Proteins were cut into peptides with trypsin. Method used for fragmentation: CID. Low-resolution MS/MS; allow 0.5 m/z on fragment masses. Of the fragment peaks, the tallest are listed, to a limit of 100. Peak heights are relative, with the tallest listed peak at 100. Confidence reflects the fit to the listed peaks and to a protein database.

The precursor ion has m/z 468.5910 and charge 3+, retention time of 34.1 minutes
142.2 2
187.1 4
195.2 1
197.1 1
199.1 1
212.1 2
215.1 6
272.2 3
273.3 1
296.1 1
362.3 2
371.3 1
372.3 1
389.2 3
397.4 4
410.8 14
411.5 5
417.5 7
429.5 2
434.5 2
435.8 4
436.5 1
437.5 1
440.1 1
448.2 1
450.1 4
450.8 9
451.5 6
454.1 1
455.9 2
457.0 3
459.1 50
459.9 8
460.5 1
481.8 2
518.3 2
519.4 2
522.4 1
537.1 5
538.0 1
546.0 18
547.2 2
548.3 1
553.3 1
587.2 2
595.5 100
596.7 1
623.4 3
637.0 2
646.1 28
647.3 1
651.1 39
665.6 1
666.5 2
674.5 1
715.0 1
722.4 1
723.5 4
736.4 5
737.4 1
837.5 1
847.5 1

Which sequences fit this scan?
#1 LTVQEGGMKELAK (99%)

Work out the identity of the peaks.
[(187.1, "a_2"), (215.1, "b_2"), (397.4, "y_11+++"), (417.5, "y_8++"), (546.0, "y_10++"), (595.5, "y_11++"), (646.1, "y_12++")]

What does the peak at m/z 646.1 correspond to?
m/z 646.1 is identified as y_12++, representing the last 12 residues (TVQEGGMKELAK), charge 2+.